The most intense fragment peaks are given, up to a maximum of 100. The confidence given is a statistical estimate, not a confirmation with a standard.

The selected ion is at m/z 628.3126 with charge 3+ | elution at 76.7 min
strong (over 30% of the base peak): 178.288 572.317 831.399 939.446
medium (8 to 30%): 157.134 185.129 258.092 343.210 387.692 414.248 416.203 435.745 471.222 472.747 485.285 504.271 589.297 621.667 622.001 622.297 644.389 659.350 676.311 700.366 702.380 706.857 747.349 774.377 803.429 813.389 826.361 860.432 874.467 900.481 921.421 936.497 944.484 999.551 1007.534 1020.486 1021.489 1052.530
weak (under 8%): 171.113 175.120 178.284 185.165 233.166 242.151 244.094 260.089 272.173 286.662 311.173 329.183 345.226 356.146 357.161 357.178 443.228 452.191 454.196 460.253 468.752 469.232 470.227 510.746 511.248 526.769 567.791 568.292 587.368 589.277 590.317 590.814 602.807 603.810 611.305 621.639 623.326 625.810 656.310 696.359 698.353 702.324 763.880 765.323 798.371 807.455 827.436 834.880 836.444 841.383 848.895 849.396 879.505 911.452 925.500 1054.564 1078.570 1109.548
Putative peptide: ADGINPEELLGN[+0.9840]SSAAAPR - very high
Formula: C78H127N23O31; Calculated mass: 1881.9068 Da; Precursor error: +4.8 ppm; Explained intensity: 44%; Bond coverage: 14 of 18; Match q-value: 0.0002; Observed mass: 1881.916 Da; Stretches of unproven order: A1-G3, P6-E8
Assignments: 175.12 y1, 272.17 y2, 343.21 y3, 414.25 y4, 485.29 y5, 572.32 y6, 286.66 y6^2, 659.35 y7, 774.38 y8, 387.69 y8^2, 831.40 y9, 416.20 y9^2, 944.48 y10, 472.75 y10^2, 706.86 y14^2, 763.88 y15^2, 244.09 b3, 357.18 b4, 471.22 b5, 826.36 b8, 939.45 b9, 1052.53 b10, 1109.55 b11, 813.39 y9-H2O, 454.20 b5-NH3, 329.18 a4, 443.23 a5, 798.37 a8, 911.45 a9, 171.11 int. GI, 260.09 int. GN[+0.9840]S, 311.17 int. AAAP, 356.15 int. PEE, 469.23 int. PEEL

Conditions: Sample species: Escherichia coli. The study examines how the 30S ribosomal subunit is recruited to mRNAs by ribosomal protein bS1 and RNA polymerase, combining cryo-EM, single-molecule fluorescence and whole-cell cross-linking mass spectrometry. These runs are peptide size-exclusion fractions of one cross-linked E. coli sample enriched by RNA polymerase (RpoB) pull-down, each injected once or twice. Sample details: fraction: peptide SEC fraction 9. The proteins had been digested by trypsin. Instrument: Orbitrap Fusion Lumos, HCD.